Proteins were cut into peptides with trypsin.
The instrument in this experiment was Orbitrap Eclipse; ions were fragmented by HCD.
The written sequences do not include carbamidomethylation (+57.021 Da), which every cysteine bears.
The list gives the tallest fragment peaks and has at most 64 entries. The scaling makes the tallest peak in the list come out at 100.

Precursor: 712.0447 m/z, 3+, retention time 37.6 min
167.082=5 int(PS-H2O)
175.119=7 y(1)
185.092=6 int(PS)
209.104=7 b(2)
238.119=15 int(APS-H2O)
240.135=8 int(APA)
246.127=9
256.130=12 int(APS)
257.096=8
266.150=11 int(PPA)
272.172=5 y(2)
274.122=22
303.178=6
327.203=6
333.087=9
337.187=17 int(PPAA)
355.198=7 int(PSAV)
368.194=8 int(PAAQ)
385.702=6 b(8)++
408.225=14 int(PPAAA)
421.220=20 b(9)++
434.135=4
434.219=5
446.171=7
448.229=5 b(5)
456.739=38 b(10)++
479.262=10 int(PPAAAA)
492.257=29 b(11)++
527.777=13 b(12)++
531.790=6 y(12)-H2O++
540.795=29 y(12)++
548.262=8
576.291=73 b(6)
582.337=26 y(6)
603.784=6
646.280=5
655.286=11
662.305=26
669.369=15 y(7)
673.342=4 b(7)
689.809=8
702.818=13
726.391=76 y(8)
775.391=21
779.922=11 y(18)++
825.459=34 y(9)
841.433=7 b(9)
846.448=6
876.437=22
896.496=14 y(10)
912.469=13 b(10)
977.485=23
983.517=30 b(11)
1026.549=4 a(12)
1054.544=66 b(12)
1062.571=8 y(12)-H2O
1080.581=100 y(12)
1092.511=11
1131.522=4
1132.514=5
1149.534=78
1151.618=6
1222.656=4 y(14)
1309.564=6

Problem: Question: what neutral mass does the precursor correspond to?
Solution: 2133.112 Da, i.e. (m/z − 1.00728) × 3.

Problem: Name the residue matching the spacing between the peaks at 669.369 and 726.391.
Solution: The separation is 57.022, consistent with glycine (G) at residue mass 57.021.

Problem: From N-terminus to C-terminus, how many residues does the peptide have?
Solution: Length: 24 residues.

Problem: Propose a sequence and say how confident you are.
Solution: HAPAAQPPAAAAPSAVGSPAAAPR
Confidence in the match: 99%
Could also be: -

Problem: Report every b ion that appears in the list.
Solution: b2, b5, b6, b7, b8, b9, b10, b11 and b12.